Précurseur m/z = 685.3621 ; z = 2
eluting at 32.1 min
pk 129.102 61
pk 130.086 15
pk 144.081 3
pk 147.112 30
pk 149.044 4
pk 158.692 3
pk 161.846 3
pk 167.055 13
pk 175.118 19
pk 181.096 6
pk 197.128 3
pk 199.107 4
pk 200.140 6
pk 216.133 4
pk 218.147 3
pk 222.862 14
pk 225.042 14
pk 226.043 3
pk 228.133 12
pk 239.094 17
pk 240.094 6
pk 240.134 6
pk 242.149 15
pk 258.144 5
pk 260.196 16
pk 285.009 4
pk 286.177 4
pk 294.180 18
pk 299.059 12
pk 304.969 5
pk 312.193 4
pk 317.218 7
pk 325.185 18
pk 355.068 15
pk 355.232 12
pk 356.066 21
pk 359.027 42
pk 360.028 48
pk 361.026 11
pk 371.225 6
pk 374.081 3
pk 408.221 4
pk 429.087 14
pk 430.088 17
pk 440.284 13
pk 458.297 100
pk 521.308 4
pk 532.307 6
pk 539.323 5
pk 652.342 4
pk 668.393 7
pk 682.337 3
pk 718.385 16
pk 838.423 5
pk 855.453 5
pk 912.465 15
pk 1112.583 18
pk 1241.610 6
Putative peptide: KESLGHWSQGLK
Certainty: confident, 99%
Chemical formula: C61H96N18O18
Monoisotopic mass: 1368.7150 Da
Mass error: -3.9 ppm
Matched intensity: 28%
Bonds covered: 8 of 11
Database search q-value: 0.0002
Residues whose order the peaks leave open: K1-E2, S3-L4, S8-Q9
Fragment ions: 147.112 = y1 +K; 260.196 = y2 +L; 317.218 = y3 +G; 532.307 = y5 +SQ; 718.385 = y6 +W; 855.453 = y7 +H; 912.465 = y8 +G; 1112.583 = y10 +SL; 258.144 = b2 +KE; 652.342 = b6; 838.423 = b7 +W; 129.102 = y1-H2O; 130.086 = y1-NH3; 240.134 = b2-H2O

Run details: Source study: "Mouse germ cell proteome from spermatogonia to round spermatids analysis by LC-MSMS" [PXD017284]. Sample species: Mus musculus. Sample details: material: male germ cells; fraction: fraction 4. Proteins were digested with trypsin. The instrument was Q Exactive HF, and the fragmentation method was HCD.